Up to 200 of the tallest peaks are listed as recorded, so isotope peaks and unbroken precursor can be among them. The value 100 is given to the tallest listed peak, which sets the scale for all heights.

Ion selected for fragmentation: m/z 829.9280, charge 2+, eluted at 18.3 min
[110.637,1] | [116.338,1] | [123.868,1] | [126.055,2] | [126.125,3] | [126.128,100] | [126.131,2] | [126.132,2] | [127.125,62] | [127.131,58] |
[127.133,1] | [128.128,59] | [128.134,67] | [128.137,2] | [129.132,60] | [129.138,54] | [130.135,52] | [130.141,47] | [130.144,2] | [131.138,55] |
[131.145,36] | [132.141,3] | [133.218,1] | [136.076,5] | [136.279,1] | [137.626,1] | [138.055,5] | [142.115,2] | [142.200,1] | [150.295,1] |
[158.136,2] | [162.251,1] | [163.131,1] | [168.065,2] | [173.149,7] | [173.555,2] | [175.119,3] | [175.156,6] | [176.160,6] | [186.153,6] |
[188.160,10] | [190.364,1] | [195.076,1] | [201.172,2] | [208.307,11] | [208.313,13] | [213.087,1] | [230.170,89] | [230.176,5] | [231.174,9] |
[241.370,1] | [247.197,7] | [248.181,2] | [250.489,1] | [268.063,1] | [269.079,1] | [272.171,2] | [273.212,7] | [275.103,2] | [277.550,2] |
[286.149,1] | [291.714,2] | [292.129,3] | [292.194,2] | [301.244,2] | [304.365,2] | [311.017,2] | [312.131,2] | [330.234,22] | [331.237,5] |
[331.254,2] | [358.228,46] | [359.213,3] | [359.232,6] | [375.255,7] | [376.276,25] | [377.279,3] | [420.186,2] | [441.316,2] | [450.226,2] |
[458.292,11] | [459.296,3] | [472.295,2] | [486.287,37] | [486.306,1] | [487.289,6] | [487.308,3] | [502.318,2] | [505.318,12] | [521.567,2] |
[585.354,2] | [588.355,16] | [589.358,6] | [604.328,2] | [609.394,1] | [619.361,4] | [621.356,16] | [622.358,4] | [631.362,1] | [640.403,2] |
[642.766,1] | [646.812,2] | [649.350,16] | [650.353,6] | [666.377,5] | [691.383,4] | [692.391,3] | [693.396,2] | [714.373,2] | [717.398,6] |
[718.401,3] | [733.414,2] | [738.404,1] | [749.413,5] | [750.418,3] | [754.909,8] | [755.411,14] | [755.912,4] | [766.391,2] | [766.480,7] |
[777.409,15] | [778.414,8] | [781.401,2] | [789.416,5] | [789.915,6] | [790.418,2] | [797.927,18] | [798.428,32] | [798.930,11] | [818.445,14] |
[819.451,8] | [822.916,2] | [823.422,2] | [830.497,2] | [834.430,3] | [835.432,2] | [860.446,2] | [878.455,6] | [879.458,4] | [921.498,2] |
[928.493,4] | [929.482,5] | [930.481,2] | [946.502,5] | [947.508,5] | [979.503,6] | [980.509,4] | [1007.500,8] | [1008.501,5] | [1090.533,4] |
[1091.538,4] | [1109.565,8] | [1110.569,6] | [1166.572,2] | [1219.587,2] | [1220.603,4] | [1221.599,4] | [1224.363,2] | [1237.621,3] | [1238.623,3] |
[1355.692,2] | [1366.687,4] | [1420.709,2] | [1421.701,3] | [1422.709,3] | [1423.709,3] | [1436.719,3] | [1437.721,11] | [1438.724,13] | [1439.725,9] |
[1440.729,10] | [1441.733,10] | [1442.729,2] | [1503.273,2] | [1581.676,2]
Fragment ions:
mz,ion
376.276,y1 +K[TMT6plex]
505.318,y2 +E
781.401,y4 +EM[Oxidation]
358.228,b1 +[TMT6plex]-Q
486.287,b2 +Q
649.350,b3 +Y
777.409,b4 +Q
878.455,b5 +T
1007.500,b6 +E
487.308,y2-H2O
588.355,y3-CH4SO
717.398,y4-CH4SO
818.445,y5-CH4SO
946.502,y6-CH4SO
1109.565,y7-CH4SO
1237.621,y8-CH4SO
860.446,b5-H2O
1090.533,b7-CH4SO
1219.587,b8-CH4SO
330.234,a1
458.292,a2
621.356,a3
749.413,a4
979.503,a6
797.927,precursor-CH4SO 2+
420.186,internal QYQ
136.076,Y immonium
230.170,whole tag
126.125,tag reporter
126.128,tag reporter
126.131,tag reporter
126.132,tag reporter
127.125,tag reporter
127.131,tag reporter
127.133,tag reporter
128.128,tag reporter
128.134,tag reporter
128.137,tag reporter
129.132,tag reporter
129.138,tag reporter
130.135,tag reporter
130.141,tag reporter
130.144,tag reporter
131.138,tag reporter
131.145,tag reporter
132.141,tag reporter isotope
231.174,whole tag isotope
331.237,a1 isotope
359.232,b1 isotope
377.279,y1 isotope
459.296,a2 isotope
487.289,b2 isotope
589.358,y3-CH4SO isotope
622.358,a3 isotope
650.353,b3 isotope
718.401,y4-CH4SO isotope
750.418,a4 isotope
778.414,b4 isotope
798.428,precursor-CH4SO 2+ isotope
798.930,precursor-CH4SO 2+ 2nd isotope
819.451,y5-CH4SO isotope
879.458,b5 isotope
947.508,y6-CH4SO isotope
980.509,a6 isotope
1008.501,b6 isotope
1091.538,b7-CH4SO isotope
1110.569,y7-CH4SO isotope
1238.623,y8-CH4SO isotope
Ranked matches:
* [TMT6plex]-QQYQTEM[Oxidation]EK[TMT6plex], 0.99
Formula: C65[13C]8H117N15[15N]2O24S; Monoisotopic mass: 1657.8387 Da; Mass error: +1.6 ppm; Intensity explained: 77%; Bond coverage: 8 of 8; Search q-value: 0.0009; Source protein: Golgin subfamily A member 4 (GOLGA4, Q13439); Protein's organism: Homo sapiens

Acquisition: This one is from Homo sapiens. The sample: run type: fraction series; material: cells; fraction: 2. Digestion protease: trypsin. Fragmentation was carried out by HCD, with Q Exactive HF as the instrument.